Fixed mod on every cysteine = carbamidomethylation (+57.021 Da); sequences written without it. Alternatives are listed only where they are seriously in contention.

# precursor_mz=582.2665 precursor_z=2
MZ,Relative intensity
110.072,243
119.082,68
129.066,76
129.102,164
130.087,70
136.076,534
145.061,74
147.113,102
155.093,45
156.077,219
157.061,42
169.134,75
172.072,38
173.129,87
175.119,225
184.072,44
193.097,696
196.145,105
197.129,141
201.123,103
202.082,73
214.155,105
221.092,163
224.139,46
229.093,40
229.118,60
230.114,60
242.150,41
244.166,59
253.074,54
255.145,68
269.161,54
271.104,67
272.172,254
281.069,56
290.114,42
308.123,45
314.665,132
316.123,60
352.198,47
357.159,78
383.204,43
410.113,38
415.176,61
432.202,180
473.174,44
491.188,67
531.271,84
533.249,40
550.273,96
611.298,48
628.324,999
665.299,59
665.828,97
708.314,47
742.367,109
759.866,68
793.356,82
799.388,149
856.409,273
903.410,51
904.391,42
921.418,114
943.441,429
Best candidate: GYSGGNPVCPR
Estimated confidence: 0.99
Modified residues: only the fixed ones; Formula: C48H74N16O16S; Calculated mass: 1162.5189 Da; Mass error: -0.4 ppm; Bond coverage: 9 of 10; Neutral mass: 1162.518 Da; Residues whose order the peaks leave open: G1-Y2
Matched peaks: imm Y at 136.076 | int SG at 145.061 | int PV-CO at 169.134 | int GN at 172.072 | y1+ at 175.119 | int SGG-H2O at 184.072 | a2+ at 193.097 | int PV at 197.129 | int SGG at 202.082 | b2+ at 221.092 | int GGN at 229.093 | y2-NH3+ at 255.145 | y2+ at 272.172 | b3-H2O+ at 290.114 | b3+ at 308.123 | y5++ at 314.665 | int SGGN at 316.123 | int PVC at 357.159 | y3-NH3+ at 415.176 | y3+ at 432.202 | y4+ at 531.271 | y5-NH3+ at 611.298 | y5+ at 628.324 | y6+ at 742.367 | y7+ at 799.388 | y8+ at 856.409 | y9+ at 943.441

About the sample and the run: Organisms in this study: Spodoptera frugiperda and Trichoplusia ni. Sample conditions: strain: Sf21; material: cells; extract: tryptic peptides, high pH reversed-phase prefractionated; method: MaxQuant Andromeda peak list, HCD FTMS. Protease used: trypsin. Processing: isotope clusters collapsed and converted to charge 1; other peaks left as measured.